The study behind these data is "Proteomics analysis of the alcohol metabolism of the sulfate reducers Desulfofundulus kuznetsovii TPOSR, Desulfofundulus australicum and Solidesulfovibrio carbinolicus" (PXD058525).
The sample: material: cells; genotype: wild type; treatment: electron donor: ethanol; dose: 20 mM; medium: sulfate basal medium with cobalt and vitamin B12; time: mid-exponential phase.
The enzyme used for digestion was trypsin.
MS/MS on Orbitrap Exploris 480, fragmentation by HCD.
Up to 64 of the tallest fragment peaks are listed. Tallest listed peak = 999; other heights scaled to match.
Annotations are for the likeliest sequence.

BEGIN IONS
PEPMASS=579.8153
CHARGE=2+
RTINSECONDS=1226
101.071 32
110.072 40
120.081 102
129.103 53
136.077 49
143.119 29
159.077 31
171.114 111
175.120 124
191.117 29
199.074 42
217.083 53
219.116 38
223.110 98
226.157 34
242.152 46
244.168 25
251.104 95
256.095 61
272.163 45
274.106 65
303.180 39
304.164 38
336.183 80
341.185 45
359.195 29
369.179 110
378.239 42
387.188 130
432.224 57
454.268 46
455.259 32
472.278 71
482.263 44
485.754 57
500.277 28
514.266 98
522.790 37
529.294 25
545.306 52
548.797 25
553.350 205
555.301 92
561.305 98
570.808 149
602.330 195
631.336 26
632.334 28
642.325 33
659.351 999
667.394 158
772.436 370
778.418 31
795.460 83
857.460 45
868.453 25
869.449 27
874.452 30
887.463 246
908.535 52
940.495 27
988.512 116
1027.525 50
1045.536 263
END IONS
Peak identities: 101.07 imm. Q, 143.12 a2, 159.08 internal GT, 171.11 b2, 175.12 y1, 199.07 internal TD-H2O, 217.08 internal TD, 242.15 internal LQ, 244.17 a3, 256.10 internal GTD-H2O, 272.16 b3, 274.11 internal GTD, 304.16 y2, 359.20 a4, 369.18 b4-H2O, 387.19 b4, 432.22 y3, 472.28 a5, 482.26 b5-H2O, 485.75 y9-H2O++, 500.28 b5, 514.27 y10-H2O++, 545.31 y4, 570.81 prec-H2O++, 602.33 y5, 642.33 y6-NH3, 659.35 y6, 772.44 y7, 869.45 y8-H2O, 887.46 y8, 988.51 y9, 1027.53 y10-H2O, 1045.54 y10
Putative peptide: LGTDLGGLQER (very strong, 99%)
Modifications: none | Precursor mass error: +10.3 ppm | Share of listed intensity explained: 68% | Backbone bonds with an ion: 10 of 10 | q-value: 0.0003 | Source protein: ATP synthase subunit beta (atpD, A0A4P6I4U9) | Peptide ends: one end was not made by the enzyme | Residues the ladder does not order: none